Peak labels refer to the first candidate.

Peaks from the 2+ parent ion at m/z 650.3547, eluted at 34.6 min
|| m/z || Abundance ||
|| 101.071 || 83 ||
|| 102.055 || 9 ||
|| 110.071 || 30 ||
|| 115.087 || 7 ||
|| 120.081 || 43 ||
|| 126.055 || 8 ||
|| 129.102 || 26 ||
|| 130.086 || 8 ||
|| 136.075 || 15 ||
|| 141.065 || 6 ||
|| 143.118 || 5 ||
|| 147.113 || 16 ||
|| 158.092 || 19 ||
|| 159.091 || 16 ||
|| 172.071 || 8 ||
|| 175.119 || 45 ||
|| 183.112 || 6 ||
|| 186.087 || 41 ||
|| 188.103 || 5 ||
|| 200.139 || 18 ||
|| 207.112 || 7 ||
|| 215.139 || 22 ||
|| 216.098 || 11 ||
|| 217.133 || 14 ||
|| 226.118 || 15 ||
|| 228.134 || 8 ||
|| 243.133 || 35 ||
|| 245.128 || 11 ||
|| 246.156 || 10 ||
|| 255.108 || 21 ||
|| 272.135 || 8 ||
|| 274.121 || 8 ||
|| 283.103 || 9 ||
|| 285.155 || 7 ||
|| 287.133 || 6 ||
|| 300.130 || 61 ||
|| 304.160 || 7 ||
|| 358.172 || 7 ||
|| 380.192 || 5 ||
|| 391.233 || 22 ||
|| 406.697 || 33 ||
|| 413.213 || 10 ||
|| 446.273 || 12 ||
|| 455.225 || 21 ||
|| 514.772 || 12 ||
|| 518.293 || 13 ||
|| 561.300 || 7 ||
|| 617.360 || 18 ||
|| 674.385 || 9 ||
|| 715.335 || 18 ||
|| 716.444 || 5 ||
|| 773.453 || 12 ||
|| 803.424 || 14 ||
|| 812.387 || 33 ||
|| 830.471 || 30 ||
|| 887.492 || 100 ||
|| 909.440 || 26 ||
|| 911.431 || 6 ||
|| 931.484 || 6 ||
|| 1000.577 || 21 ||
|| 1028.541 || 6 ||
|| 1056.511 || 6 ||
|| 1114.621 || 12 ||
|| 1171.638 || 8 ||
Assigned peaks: a1 = 101.071, immonium E = 102.055, a2 = 158.092, internal GN = 172.071, y1 = 175.119, b2 = 186.087, internal NL-CO = 200.139, internal TI = 215.139, internal NL = 228.134, internal IE = 243.133, a3 = 272.135, b3-NH3 = 283.103, internal GNL = 285.155, y2-NH3 = 287.133, b3 = 300.130, y2 = 304.160, b4 = 413.213, y4 = 518.293, y5 = 617.360, y7 = 773.453, y8 = 830.471, y9 = 887.492, y10 = 1000.577, y11 = 1114.621, y12 = 1171.638
Putative peptide: (cam)-AGNLGGGVVTIER (0.90)
PTMs: carbamidomethylation on the N-terminus | Calculated monoisotopic mass: 1298.6943 Da | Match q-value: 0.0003 | Protein: Large ribosomal subunit protein eL22 (RPL22, P35268) | Protein positions: 53-65 | Species: Homo sapiens

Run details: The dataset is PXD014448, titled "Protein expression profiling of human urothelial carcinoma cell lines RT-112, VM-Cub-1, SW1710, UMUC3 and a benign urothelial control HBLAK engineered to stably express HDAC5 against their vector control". Source species: Homo sapiens. The sample: strain: UM-UC-3; material: cultured cells; genotype: HDAC5 overexpression (lentiviral); health: urothelial carcinoma; medium: DMEM GlutaMAX with 10% fetal calf serum. Proteolysis was carried out with trypsin. The peptide ions were fragmented by HCD; the mass spectrometer was Q Exactive.